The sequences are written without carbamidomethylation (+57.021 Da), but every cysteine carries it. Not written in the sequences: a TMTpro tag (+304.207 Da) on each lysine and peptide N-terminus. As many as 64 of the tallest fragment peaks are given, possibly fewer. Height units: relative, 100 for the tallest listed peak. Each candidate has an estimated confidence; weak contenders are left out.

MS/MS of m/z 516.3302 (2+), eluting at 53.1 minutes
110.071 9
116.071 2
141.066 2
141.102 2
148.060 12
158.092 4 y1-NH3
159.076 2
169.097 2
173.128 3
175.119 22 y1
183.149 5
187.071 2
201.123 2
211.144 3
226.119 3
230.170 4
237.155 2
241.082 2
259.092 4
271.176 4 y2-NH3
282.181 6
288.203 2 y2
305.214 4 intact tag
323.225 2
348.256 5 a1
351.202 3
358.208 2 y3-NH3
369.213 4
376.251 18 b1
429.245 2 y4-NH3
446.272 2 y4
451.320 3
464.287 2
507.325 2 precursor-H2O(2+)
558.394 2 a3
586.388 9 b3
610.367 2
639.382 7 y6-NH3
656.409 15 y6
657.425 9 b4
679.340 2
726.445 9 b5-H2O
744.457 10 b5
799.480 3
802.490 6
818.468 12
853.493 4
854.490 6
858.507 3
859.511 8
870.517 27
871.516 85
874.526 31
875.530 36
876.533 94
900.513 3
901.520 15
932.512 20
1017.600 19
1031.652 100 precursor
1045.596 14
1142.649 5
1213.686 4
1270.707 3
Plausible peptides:
1. APIASIR (near certain, 99%)
Mods: only the fixed ones
Formula: C40[13C]7H83N11[15N]2O12
Calculated monoisotopic mass: 1030.6460 Da
Precursor error: -0.1 ppm
Backbone bonds with an ion: 5 of 6
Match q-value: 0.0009
Source protein: Protein AF1q (Mllt11, Q5M971)
Location: 77-83
Neutral mass: 1030.646 Da

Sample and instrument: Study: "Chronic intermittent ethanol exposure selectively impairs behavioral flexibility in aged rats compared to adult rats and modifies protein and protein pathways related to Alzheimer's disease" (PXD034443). The sample material stems from Rattus norvegicus. Experimental condition: material: hippocampus; time: young adult (8 weeks old at start); tmt mix: ethanol gavage and water gavage rats; fraction: 8. Proteins were cut into peptides with trypsin. Note that the instrument was Q Exactive HF.